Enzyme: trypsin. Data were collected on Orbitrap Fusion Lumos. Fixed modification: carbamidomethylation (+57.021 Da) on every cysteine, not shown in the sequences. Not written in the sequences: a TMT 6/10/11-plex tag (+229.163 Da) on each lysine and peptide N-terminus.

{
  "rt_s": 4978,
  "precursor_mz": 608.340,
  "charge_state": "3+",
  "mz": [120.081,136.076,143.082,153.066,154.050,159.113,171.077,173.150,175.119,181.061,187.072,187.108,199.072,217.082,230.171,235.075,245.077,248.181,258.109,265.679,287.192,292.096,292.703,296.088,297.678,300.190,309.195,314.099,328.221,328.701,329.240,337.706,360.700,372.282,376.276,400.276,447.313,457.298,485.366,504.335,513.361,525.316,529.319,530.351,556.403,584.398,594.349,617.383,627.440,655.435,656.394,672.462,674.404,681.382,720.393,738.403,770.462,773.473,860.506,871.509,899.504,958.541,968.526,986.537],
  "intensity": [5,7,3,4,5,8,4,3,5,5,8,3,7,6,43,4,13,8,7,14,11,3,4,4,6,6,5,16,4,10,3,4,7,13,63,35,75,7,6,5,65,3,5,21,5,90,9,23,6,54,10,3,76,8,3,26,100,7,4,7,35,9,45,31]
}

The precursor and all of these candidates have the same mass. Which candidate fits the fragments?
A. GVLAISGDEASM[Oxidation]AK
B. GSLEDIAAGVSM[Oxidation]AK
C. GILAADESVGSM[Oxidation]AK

Which one? C, GILAADESVGSM[Oxidation]AK.

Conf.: 0.99
Assignments: 376.28 y1, 447.31 y2, 594.35 y3, 297.68 y3^2+, 681.38 y4, 738.40 y5, 287.19 b1, 400.28 b2, 513.36 b3, 584.40 b4, 655.44 b5, 770.46 b6, 899.50 b7, 986.54 b8, 530.35 y3-CH4SO, 265.68 y3-CH4SO^2+, 617.38 y4-CH4SO, 674.40 y5-CH4SO, 720.39 y5-H2O, 360.70 y5-H2O^2+, 773.47 y6-CH4SO, 860.51 y7-CH4SO, 968.53 b8-H2O, 372.28 a2, 485.37 a3, 556.40 a4, 627.44 a5, 871.51 a7, 958.54 a8, 143.08 int AA, 159.11 int SV-CO, 187.07 int AD, 187.11 int SV, 199.07 int ES-H2O, 217.08 int ES, 235.08 int SM[Oxidation], 245.08 int DE, 258.11 int AAD, 292.10 int GSM[Oxidation], 230.17 cleaved tag